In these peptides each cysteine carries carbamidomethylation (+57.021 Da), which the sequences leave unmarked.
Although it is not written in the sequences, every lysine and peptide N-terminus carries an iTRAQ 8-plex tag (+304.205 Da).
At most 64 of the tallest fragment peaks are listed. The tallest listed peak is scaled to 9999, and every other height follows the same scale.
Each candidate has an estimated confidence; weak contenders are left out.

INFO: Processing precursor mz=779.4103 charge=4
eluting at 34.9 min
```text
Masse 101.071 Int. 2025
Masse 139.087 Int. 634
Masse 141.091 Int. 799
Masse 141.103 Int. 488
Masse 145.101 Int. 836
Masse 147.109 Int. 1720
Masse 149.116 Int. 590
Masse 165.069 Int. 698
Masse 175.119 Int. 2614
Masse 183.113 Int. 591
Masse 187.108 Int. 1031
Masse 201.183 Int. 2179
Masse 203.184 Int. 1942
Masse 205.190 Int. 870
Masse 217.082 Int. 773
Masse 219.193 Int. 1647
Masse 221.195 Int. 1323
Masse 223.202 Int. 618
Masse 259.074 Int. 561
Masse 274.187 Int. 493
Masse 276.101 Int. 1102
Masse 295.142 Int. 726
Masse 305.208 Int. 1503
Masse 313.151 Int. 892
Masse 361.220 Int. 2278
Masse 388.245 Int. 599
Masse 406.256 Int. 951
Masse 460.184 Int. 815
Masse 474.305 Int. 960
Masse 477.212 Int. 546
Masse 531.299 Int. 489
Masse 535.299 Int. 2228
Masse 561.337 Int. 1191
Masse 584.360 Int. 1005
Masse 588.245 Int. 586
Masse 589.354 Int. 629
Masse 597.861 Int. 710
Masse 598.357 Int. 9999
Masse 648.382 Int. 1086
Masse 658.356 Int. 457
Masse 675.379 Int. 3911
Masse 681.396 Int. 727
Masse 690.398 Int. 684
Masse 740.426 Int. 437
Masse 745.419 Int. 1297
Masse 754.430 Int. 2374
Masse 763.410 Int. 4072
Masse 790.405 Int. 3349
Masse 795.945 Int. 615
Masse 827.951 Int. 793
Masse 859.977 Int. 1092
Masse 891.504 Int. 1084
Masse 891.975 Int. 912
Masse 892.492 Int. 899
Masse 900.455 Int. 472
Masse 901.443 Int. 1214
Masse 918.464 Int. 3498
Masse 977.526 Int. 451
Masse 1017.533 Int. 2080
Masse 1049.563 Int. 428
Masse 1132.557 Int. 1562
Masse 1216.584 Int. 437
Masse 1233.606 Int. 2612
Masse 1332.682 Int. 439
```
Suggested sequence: TEIDKPSQM(+15.99)QVTDVQDNSISVR
Posterior probability: 99%
PTMs: oxidation on M9 | Backbone bonds with an ion: 20 of 21 | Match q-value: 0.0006 | Measured neutral mass: 3113.612 Da
Peak assignments: 101.071 is imm(Q); 175.119 is y1; 187.108 is int. SV; 217.082 is int. TD; 274.187 is y2; 276.101 is int. QM(+15.99); 295.142 is int. PSQ-18; 313.151 is int. PSQ; 361.220 is y3; 406.256 is b1; 460.184 is int. PSQM(+15.99); 474.305 is y4; 535.299 is b2; 561.337 is y5; 588.245 is int. PSQM(+15.99)Q; 589.354 is b5-18^2; 598.357 is b5^2; 648.382 is b3; 658.356 is y6-17; 675.379 is y6; 681.396 is b7-18^2; 690.398 is b7^2; 745.419 is b8-18^2; 754.430 is b8^2; 763.410 is b4; 790.405 is y7; 827.951 is b9^2; 891.975 is b10^2; 900.455 is y8-18; 901.443 is y8-17; 918.464 is y8; 1017.533 is y9; 1049.563 is b13^2; 1132.557 is y10; 1216.584 is y11-17; 1233.606 is y11; 1332.682 is y12

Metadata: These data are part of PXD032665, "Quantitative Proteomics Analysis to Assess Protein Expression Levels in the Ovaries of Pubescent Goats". Origin (species): Capra hircus. The sample was digested using trypsin. For these measurements the instrument was Q Exactive HF.